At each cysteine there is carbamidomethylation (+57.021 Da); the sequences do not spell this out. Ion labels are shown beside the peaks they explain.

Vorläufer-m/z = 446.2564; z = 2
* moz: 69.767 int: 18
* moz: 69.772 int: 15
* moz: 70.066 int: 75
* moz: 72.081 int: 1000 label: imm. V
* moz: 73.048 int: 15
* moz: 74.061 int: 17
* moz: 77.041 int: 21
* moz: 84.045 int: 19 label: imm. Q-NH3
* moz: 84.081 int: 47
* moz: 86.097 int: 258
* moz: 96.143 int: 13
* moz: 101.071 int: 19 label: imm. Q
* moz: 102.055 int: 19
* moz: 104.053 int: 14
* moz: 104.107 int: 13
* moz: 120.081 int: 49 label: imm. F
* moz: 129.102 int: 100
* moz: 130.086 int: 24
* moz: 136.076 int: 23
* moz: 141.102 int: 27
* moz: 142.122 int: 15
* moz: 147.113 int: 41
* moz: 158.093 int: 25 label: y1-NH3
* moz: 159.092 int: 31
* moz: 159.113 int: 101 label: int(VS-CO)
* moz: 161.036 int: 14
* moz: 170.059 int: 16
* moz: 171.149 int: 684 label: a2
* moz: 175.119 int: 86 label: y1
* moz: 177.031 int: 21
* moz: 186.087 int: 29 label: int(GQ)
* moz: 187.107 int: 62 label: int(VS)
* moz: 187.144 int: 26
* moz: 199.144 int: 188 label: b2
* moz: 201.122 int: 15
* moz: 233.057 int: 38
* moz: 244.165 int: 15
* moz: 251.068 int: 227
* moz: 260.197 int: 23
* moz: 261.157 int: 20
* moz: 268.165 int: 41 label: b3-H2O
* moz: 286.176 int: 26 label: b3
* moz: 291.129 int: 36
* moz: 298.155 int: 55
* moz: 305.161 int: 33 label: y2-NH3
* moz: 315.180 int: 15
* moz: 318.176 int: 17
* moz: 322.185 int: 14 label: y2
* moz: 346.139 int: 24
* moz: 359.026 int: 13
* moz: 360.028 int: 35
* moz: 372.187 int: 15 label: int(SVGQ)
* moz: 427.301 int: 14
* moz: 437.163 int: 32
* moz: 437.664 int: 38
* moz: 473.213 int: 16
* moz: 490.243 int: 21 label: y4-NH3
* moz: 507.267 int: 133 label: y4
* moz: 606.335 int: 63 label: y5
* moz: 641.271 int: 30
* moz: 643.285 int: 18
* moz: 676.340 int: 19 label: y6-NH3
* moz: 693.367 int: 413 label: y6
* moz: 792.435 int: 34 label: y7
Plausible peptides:
1) VVSVGQFR [98%]
PTMs: none
Elemental formula: C40H66N12O11
Monoisotopic mass: 890.4974 Da
Matched intensity: 67%
Bonds covered: 6 of 7
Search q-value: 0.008
Order not fixed by the main ion series: G5-Q6

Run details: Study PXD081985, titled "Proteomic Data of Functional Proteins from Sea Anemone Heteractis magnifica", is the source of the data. Sample conditions: organism: Heteractis magnifica; material: tentacle tissue. Proteins were subjected to digestion with trypsin. For these measurements the instrument was Q Exactive and fragmentation was done by HCD.